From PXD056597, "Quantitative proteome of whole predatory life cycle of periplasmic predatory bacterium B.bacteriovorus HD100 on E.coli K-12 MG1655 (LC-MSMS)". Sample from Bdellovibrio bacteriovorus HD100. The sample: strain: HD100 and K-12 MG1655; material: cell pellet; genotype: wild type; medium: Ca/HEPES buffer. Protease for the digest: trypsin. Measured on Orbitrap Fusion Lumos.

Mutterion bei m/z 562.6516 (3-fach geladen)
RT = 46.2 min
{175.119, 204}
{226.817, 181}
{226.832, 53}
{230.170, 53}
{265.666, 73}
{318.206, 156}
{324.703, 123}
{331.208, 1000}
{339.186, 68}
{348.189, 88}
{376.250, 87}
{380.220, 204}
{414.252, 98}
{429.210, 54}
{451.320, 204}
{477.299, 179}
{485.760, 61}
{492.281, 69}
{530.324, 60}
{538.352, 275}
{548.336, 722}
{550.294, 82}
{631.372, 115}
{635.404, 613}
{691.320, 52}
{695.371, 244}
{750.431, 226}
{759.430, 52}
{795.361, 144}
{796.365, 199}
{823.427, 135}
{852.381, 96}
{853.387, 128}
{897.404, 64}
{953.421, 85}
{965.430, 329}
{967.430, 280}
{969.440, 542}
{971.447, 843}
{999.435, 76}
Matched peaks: {"318.206": "y3(2+)", "376.250": "b1", "451.320": "y1", "477.299": "b2", "530.324": "b3-H2O", "538.352": "y2", "548.336": "b3", "631.372": "b4-CH4SO", "635.404": "y3", "695.371": "b4", "750.431": "y4", "759.430": "b5-CH4SO", "823.427": "b5"}
Sequences that fit:
1. (tmtpro)-ATAM(ox)QIDPSK(tmtpro) | near certain
Mods: a TMTpro tag on the N-terminus, oxidation on M4 and a TMTpro tag on K10 | Chemical formula: C60[13C]14H126N14[15N]4O23S | Calculated monoisotopic mass: 1684.9315 Da | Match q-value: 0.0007 | Protein: Probable lipoprotein (lemA, Q6MNN7) | Taxon: Bdellovibrio bacteriovorus | Precursor neutral mass: 1684.933 Da | Order not fixed by the main ion series: none